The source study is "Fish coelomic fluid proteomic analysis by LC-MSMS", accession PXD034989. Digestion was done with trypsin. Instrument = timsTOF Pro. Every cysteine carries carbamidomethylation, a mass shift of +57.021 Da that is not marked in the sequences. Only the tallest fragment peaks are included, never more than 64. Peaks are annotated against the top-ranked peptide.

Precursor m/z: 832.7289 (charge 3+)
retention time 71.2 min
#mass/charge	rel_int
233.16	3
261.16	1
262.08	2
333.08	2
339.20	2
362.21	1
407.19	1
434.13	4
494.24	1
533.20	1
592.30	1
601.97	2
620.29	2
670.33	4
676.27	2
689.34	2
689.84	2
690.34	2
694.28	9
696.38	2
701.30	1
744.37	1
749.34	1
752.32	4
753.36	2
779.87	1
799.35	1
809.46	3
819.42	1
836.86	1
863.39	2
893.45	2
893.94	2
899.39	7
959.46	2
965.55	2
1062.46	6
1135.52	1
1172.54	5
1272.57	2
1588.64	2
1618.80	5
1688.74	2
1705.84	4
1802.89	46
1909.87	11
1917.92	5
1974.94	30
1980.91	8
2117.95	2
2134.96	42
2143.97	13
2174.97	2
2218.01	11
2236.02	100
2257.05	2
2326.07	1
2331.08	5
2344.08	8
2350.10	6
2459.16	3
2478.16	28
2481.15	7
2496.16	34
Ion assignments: 696.38 -> y6, 809.46 -> y7, 965.55 -> y9, 689.34 -> y12++, 753.36 -> y13++, 1618.80 -> y14, 1705.84 -> y15, 1802.89 -> y16, 1917.92 -> y17, 959.46 -> y17++, 1974.94 -> y18, 2134.96 -> y19, 2236.02 -> y20, 261.16 -> b2, 362.21 -> b3, 694.28 -> b6, 1588.64 -> b14, 2117.95 -> y19-NH3, 2218.01 -> y20-H2O, 2331.08 -> y21-H2O, 676.27 -> b6-H2O, 233.16 -> a2, 2496.16 -> prec, 262.08 -> internal TC, 333.08 -> internal CGD, 434.13 -> internal TCGD, 701.30 -> internal PSLQCD, 689.84 -> y12++ iso1, 690.34 -> y12++ iso2
Best match: FLTCGDPSLQCDHGVIMVYGVK [99%]
Modifications: only the fixed ones; Backbone bonds with an ion: 13 of 21; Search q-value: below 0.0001; Measured neutral mass: 2495.165 Da; Order not fixed by the main ion series: F1-L2, C11-H13, M17-K22